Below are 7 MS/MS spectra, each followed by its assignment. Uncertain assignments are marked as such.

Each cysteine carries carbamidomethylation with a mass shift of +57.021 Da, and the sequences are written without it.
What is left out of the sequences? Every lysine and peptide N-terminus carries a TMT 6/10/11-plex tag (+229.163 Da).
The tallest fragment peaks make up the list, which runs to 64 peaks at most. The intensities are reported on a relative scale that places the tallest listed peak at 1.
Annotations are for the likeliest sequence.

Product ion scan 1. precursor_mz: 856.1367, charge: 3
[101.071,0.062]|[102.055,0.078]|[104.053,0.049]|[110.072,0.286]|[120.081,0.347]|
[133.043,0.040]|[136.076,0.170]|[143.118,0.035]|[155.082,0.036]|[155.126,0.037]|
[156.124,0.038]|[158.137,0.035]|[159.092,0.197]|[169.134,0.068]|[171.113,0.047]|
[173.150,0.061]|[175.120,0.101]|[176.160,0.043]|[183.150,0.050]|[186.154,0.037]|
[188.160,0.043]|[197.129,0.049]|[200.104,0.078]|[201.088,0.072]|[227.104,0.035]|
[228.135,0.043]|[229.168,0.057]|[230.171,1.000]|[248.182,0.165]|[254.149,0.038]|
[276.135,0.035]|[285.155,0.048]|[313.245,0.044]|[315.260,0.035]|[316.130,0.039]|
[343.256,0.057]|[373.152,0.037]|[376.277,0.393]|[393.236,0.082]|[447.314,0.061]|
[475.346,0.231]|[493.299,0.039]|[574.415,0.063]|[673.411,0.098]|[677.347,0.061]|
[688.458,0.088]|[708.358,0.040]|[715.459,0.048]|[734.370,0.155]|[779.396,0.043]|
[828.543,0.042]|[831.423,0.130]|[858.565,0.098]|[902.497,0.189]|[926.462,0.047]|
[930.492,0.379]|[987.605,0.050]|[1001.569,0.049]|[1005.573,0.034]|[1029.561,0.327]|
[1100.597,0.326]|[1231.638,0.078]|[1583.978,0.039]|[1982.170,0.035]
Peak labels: none made
Candidate sequences: not identified
Measured neutral mass: 2565.388 Da

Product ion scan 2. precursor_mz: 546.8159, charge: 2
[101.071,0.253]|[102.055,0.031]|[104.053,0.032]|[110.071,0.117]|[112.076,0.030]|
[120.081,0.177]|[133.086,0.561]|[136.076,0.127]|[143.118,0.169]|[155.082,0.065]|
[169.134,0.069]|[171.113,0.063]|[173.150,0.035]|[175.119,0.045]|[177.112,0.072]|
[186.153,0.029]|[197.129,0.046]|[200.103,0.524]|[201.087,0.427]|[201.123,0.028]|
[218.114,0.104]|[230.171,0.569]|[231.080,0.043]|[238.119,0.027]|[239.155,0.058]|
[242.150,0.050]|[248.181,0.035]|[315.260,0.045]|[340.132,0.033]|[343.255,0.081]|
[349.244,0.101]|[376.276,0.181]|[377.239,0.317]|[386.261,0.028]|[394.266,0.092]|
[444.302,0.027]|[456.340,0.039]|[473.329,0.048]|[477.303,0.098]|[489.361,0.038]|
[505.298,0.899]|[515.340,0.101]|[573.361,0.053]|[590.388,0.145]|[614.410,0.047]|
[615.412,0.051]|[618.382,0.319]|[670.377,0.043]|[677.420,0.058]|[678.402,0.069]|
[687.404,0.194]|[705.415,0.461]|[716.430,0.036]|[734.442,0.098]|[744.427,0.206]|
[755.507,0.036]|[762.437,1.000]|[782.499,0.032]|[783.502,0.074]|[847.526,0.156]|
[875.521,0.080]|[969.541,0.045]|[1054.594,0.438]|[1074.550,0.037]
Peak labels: y2 (218.114) | b1 (377.239) | b2 (505.298) | b3 (618.382) | b4 (705.415) | b5 (762.437) | b6 (875.521) | y2-H2O (200.103) | y2-NH3 (201.087) | b4-H2O (687.404) | b5-H2O (744.427) | a1 (349.244) | a2 (477.303) | a3 (590.388) | a4 (677.420) | a5 (734.442) | a6 (847.526) | int. GL-CO (143.118) | int. GL (171.113) | int. LS (201.123) | int. QL (242.150) | imm Q (101.071) | imm F (120.081) | intact tag (230.171)
Candidate sequences:
1) FQLSGLQA [0.80]
Measured neutral mass: 1091.617 Da

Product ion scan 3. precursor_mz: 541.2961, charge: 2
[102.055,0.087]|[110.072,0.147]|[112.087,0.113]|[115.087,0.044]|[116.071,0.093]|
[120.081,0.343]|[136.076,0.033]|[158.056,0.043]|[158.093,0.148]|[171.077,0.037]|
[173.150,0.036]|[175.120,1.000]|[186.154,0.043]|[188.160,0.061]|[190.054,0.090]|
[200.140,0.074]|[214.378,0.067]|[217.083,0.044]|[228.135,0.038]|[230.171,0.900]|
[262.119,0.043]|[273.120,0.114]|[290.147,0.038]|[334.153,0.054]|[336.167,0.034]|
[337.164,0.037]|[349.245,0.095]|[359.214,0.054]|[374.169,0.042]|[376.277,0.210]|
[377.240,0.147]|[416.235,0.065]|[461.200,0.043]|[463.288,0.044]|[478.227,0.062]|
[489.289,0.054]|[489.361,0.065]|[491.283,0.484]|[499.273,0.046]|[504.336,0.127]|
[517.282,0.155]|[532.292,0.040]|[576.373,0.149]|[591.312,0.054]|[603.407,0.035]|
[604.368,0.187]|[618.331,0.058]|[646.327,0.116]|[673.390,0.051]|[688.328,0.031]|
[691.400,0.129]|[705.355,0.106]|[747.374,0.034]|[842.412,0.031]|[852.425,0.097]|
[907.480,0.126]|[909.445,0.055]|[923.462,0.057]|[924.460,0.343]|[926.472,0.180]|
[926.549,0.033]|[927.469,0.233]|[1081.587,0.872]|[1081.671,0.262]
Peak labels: y1 (175.120) | y2 (290.147) | y4 (478.227) | y5 (591.312) | y6 (705.355) | b1 (377.240) | b2 (491.283) | b3 (604.368) | b4 (691.400) | b6 (907.480) | y1-NH3 (158.093) | y2-NH3 (273.120) | y3-NH3 (374.169) | y4-NH3 (461.200) | y6-NH3 (688.328) | b4-H2O (673.390) | a1 (349.245) | a2 (463.288) | a3 (576.373) | parent-H2O²⁺ (532.292) | parent (1081.587) | imm R-NH3 (112.087) | imm F (120.081) | intact tag (230.171)
Candidate sequences:
1) FNISTDR [0.85]
Bonds covered: 6 of 6; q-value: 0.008; Protein match: Cold shock domain-containing protein E1 (CSDE1, O75534); Measured neutral mass: 1080.578 Da

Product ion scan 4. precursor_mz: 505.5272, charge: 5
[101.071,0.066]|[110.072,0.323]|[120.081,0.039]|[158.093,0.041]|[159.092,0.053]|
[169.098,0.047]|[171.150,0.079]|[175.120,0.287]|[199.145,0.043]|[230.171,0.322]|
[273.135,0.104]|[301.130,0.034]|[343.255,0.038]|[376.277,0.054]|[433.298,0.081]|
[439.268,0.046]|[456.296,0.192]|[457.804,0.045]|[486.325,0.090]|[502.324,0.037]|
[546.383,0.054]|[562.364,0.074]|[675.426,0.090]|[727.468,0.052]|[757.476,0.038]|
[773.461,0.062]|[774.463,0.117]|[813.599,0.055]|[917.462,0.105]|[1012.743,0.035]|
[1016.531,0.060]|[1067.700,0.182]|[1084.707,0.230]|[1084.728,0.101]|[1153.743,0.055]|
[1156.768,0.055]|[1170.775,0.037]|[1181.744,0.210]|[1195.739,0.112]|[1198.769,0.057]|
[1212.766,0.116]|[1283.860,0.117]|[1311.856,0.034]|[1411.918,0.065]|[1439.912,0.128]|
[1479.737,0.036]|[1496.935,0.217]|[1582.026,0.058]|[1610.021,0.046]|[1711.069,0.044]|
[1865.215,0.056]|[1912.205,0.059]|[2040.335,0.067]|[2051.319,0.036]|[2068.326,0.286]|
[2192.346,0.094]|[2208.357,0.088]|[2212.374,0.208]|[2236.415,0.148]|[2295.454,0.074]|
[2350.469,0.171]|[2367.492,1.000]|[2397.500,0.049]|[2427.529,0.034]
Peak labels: none made
Candidate sequences: none found
Measured neutral mass: 2522.600 Da

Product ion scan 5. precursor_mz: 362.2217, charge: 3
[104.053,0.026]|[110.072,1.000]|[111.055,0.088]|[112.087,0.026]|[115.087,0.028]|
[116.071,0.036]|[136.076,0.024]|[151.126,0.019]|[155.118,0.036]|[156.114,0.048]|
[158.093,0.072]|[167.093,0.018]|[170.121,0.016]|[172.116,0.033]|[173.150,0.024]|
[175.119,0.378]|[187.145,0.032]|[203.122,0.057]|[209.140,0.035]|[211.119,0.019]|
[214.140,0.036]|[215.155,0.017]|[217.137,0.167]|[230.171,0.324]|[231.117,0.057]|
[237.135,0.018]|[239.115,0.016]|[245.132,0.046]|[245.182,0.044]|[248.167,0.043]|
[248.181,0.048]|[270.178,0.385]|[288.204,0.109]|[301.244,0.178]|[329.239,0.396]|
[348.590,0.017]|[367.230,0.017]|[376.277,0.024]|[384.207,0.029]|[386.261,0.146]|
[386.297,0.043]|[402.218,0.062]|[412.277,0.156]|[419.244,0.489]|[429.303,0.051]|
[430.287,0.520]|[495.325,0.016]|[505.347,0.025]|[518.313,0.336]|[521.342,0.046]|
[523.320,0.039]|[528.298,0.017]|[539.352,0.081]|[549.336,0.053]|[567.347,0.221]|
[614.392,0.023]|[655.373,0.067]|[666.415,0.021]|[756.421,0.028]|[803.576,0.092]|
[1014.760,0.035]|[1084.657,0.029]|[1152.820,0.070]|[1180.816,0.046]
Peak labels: y1 (175.119) | y2 (288.204) | y3 (419.244) | y4 (518.313) | y5 (655.373) | y6 (756.421) | b1 (329.239) | b2 (430.287) | b3 (567.347) | b4 (666.415) | y1-NH3 (158.093) | y3-NH3 (402.218) | b2-H2O (412.277) | b3-H2O (549.336) | a1 (301.244) | a3 (539.352) | parent (1084.657) | int. VM-CO (203.122) | int. HV-CO (209.140) | int. TH-CO (211.119) | int. MI-CO (217.137) | int. VM (231.117) | int. HV (237.135) | int. TH (239.115) | int. MI (245.132) | imm M (104.053) | imm H (110.072) | imm R-NH3 (112.087) | intact tag (230.171)
Candidate sequences:
1) VTHVMIR [0.95]
Bonds covered: 6 of 6; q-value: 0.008; Protein match: Tyrosine-protein phosphatase non-receptor type 11 (PTPN11, Q06124); Measured neutral mass: 1083.643 Da

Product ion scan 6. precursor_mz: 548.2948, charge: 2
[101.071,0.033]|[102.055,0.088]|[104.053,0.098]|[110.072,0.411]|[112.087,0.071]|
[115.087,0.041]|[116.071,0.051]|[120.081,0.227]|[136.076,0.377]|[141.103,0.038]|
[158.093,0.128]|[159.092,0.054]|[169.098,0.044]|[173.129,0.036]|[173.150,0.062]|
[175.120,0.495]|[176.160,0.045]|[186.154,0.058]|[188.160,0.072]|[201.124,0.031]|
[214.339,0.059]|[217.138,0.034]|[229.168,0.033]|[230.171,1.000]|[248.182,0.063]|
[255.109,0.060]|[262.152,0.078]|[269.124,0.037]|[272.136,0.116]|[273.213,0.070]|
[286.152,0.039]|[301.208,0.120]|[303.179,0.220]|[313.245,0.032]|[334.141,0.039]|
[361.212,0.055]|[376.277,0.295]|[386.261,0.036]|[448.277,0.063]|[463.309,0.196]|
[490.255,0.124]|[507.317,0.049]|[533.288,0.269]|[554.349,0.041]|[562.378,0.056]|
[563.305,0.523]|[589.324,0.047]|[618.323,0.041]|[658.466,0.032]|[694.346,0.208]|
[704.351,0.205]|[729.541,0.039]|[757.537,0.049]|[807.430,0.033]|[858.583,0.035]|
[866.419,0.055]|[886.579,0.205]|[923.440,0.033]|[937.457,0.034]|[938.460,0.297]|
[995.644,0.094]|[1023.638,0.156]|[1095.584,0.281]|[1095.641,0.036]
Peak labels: y1 (175.120) | y4 (533.288) | b1 (301.208) | b2 (448.277) | b3 (563.305) | b4 (694.346) | b5 (807.430) | y1-NH3 (158.093) | y2-NH3 (272.136) | a1 (273.213) | parent (1095.584) | imm M (104.053) | imm R-NH3 (112.087) | imm F (120.081) | intact tag (230.171)
Candidate sequences:
1) AFDMINR [0.75]
Measured neutral mass: 1094.575 Da

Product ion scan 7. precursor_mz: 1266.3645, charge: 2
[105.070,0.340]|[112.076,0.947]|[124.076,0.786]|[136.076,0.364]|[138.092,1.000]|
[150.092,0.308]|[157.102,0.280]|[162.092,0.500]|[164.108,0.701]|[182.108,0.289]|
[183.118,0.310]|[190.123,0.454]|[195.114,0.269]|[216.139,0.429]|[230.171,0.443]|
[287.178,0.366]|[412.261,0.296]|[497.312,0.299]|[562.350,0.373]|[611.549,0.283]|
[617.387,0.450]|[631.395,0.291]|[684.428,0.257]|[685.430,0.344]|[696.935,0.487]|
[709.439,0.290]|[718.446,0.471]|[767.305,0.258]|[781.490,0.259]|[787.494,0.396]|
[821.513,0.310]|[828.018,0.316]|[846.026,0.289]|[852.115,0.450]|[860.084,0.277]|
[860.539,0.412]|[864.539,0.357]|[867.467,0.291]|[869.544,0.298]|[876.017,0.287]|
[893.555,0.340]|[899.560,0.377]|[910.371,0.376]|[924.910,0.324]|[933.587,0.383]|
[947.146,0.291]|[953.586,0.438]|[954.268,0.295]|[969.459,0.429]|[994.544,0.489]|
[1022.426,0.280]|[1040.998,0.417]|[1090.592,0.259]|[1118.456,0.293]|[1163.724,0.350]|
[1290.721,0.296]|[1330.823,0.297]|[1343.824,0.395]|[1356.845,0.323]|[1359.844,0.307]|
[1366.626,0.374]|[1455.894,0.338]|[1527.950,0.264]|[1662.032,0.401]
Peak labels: none made
Candidate sequences: unidentified
Measured neutral mass: 2530.714 Da

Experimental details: Material from Homo sapiens was analysed. The digesting enzyme was trypsin. Source instrument: Q Exactive HF-X. Charge deconvolution was applied to those fragments whose charge was readable.